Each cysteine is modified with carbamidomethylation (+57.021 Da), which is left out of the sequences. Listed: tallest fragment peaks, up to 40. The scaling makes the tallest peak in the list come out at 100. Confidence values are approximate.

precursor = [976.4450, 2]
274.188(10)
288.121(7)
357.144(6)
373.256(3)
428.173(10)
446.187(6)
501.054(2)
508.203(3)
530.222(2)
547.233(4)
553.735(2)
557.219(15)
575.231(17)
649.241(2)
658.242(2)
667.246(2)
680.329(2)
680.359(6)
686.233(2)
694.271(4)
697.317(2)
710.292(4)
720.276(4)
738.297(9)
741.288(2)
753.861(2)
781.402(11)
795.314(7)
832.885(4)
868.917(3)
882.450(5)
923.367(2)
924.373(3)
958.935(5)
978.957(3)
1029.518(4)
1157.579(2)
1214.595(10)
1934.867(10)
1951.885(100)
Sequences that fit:
#1 TDASAEYGQFTTCFVVR - 99%
Mods: only the fixed ones; Precursor mass error: -1.4 ppm; Cleavages seen: 11 of 16; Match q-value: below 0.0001; Protein match: Protein PBDC1 homolog (YPL225W, Q08971); Residues: 107-123; Protein's organism: Saccharomyces cerevisiae
Labelled peaks:
  274.19 y2
  373.26 y3
  680.36 y5
  781.40 y6
  882.45 y7
  1029.52 y8
  1157.58 y9
  1214.60 y10
  753.86 y12 2+
  832.89 y14 2+
  288.12 b3
  446.19 b5
  575.23 b6
  738.30 b7
  795.31 b8
  923.37 b9
  680.33 y11-H2O 2+
  357.14 b4-H2O
  428.17 b5-H2O
  557.22 b6-H2O
  720.28 b7-H2O
  547.23 a6
  1951.89 parent

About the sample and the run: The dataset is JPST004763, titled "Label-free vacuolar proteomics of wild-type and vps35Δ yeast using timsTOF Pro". Origin (species): Saccharomyces cerevisiae. Recorded for this sample: strain: BY4741; material: isolated vacuoles; genotype: vps35 deletion; time: stationary phase. Digestion enzyme: trypsin. The data come from timsTOF Pro.